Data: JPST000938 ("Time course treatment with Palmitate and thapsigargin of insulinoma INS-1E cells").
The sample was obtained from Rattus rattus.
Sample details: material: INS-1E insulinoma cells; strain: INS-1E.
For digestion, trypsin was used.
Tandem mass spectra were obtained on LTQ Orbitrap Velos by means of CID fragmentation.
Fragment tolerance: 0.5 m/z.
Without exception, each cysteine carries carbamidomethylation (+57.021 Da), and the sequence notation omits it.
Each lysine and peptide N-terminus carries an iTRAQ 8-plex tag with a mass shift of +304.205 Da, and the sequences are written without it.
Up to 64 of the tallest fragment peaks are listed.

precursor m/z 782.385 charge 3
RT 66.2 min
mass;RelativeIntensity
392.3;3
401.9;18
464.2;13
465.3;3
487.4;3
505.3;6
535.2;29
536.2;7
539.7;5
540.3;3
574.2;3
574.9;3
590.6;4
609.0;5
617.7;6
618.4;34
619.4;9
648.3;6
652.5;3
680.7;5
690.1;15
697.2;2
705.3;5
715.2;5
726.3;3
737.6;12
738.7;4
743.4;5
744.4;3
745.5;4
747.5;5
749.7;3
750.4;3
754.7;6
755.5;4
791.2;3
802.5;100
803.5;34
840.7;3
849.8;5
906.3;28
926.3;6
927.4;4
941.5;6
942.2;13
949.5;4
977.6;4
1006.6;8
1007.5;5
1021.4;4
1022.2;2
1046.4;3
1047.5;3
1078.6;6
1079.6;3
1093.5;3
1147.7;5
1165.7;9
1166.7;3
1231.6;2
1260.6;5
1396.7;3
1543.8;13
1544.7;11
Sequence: SLLFPDTSSSGM[Oxidation]PGLACER
Confidence in the match: 0.99
Not ruled out: none
Chemical formula: C92[13C]7H161N26[15N]O34S2
Bonds covered: 13 of 18
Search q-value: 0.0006
Neutral mass: 2344.133 Da
Order taken from the database: F4-T7, C17-R19
Matched peaks:
802.5,y7
618.4,b3
803.5,y7 M+1
535.2,y4
906.3,b15++
401.9,y7++
690.1,b11-H2O++
1543.8,b12
464.2,y3
1544.7,b12 M+1
619.4,b3 M+1
1165.7,b8
1006.6,y9
536.2,y4 M+1
648.3,y5
941.5,b16++
505.3,b2
1078.6,b7
705.3,y6
1007.5,y9 M+1
747.5,b4-H2O
1147.7,b8-H2O
949.5,y8
1079.6,b7 M+1
487.4,b2-H2O
392.3,b1
1396.7,b11
1093.5,y10
1166.7,b8 M+1
465.3,y3 M+1